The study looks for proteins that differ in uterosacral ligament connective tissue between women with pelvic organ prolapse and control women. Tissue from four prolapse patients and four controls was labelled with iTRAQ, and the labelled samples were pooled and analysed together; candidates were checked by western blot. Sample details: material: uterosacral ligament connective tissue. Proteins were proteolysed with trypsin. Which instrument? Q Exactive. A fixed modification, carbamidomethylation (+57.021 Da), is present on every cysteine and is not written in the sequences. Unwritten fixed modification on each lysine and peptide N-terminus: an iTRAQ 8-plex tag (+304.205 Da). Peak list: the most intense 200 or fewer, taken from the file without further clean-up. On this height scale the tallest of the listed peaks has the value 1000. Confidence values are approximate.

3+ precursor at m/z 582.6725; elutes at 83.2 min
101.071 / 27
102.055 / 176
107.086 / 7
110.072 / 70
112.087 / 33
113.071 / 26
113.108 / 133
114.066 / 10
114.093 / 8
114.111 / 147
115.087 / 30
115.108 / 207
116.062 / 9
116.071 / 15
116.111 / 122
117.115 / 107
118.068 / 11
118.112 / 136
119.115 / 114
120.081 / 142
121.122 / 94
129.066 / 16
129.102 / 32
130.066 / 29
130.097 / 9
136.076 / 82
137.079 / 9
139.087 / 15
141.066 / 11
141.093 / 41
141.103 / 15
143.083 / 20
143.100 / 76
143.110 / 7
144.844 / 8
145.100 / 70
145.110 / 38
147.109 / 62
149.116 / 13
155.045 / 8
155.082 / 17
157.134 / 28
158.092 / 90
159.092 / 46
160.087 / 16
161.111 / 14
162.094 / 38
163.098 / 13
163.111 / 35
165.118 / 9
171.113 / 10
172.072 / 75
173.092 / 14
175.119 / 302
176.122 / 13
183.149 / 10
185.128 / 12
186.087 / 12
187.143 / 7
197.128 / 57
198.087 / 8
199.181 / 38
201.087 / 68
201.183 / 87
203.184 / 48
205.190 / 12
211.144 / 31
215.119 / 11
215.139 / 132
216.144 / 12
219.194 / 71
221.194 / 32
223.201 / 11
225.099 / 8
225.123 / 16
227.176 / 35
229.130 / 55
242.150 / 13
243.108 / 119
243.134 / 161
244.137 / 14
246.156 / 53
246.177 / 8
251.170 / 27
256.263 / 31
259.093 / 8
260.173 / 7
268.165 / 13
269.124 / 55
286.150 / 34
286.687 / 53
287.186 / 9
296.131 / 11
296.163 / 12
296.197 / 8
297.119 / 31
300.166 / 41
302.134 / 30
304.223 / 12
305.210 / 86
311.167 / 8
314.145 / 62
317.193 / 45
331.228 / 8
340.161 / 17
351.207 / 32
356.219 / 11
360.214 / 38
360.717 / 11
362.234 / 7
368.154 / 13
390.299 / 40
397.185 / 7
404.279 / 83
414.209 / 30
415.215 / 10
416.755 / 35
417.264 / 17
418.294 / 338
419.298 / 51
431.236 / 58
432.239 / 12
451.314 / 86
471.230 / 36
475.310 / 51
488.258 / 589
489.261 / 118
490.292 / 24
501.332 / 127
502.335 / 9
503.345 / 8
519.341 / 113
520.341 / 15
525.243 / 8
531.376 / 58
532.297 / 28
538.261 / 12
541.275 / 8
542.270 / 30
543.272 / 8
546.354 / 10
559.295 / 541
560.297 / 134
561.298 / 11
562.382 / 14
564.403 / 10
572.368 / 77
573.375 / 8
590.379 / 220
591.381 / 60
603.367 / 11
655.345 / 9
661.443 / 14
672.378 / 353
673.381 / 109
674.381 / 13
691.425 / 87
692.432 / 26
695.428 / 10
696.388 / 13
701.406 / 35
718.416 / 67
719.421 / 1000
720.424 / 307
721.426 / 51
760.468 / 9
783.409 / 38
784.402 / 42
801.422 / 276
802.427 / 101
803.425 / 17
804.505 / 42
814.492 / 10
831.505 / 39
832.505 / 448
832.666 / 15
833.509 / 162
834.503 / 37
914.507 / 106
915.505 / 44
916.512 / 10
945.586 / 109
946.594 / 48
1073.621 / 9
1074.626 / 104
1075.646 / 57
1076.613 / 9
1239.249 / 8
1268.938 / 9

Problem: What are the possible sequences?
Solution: LTAEILELAGNAAR (very high, 99%)

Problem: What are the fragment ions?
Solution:
719.421  b4
488.258  y5
559.295  y6
832.505  b5
672.378  y7
418.294  b1
720.424  b4 M+1
175.119  y1
801.422  y8
590.379  b3
115.108  tag reporter
102.055  immonium E
833.509  b5 M+1
243.134  int. EI
114.111  tag reporter
118.112  tag reporter
560.297  y6 M+1
113.108  tag reporter
215.139  int. EI-CO
501.332  b2-H2O
116.111  tag reporter
243.108  int. AGN
489.261  y5 M+1
119.115  tag reporter
519.341  b2
673.381  y7 M+1
945.586  b6
117.115  tag reporter
914.507  y9
1074.626  b7
802.427  y8 M+1
121.122  tag reporter
158.092  y1-NH3
691.425  a4
305.210  cleaved tag
572.368  b3-H2O
172.072  int. GN
201.087  int. AE
314.145  int. AGNA
591.381  b3 M+1
431.236  y4
229.130  y2-NH3
246.156  y2
419.298  b1 M+1
721.426  b4 M+2
946.594  b6 M+1
317.193  y3
915.505  y9 M+1
784.402  y8-NH3
300.166  y3-NH3
390.299  a1
199.181  int. IL-CO
783.409  y8-H2O
471.230  y5-NH3
701.406  b4-H2O
227.176  int. IL
112.087  immonium R-NH3
542.270  y6-NH3
115.087  int. AA-CO
302.134  int. TAE
414.209  y4-NH3
157.134  int. LA-CO
101.071  int. AG-CO
692.432  a4 M+1
143.083  int. AA
803.425  y8 M+2
155.082  int. TA-H2O
129.066  int. AG
225.123  int. EI-H2O
520.341  b2 M+1
173.092  int. TA
244.137  int. EI M+1
562.382  a3
242.150  int. LAG
674.381  y7 M+2
176.122  y1 M+1
185.128  int. LA
216.144  int. EI-CO M+1
186.087  int. NA
432.239  y4 M+1
356.219  int. EIL
561.298  y6 M+2
814.492  b5-H2O
415.215  int. TAEI
916.512  y9 M+2
502.335  b2-H2O M+1
655.345  y7-NH3
543.272  y6-NH3 M+1
573.375  b3-H2O M+1

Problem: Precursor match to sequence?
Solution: Referenced to the computed m/z of 582.6736, the error is -1.9 ppm.

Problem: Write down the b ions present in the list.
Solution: b1, b2, b3, b4, b5, b6 and b7.

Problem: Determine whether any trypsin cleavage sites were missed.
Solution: Missed cleavages: none.

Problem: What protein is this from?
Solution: Histone H2A type 1-B/E (H2AC4, P04908), residues 59 to 72 (other genes whose proteins hold it: 12).